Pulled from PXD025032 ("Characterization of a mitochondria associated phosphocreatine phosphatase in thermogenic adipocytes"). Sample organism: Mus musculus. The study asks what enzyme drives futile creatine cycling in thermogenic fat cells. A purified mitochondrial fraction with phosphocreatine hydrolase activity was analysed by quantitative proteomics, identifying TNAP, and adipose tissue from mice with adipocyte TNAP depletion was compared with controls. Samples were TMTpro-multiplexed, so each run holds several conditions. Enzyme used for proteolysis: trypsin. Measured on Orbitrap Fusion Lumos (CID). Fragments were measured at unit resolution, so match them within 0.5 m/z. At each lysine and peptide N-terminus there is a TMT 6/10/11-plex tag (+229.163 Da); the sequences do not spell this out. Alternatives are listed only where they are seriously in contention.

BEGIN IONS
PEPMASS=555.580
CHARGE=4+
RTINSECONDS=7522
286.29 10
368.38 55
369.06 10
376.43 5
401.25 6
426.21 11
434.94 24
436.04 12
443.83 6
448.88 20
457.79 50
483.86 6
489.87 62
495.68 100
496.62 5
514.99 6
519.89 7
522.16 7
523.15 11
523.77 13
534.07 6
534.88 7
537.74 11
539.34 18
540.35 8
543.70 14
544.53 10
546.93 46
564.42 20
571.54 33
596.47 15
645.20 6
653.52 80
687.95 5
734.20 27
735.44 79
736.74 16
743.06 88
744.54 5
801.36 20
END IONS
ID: VENGDGINVKPVYK (highly likely)
Chemical formula: C92[13C]12H170N21[15N]3O28 | Backbone bonds with an ion: 8 of 13 | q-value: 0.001 | Order not fixed by the main ion series: V1-D5, P11-V12
Peak identities:
mz,ion
368.38,y4++
376.43,y1
448.88,b7-H2O++
457.79,b7++
514.99,b8++
539.34,y2
540.35,y2 iso1
546.93,y5++
564.42,b9++
596.47,y6++
653.52,y7++
735.44,y4
743.06,b10++
744.54,b5
801.36,b6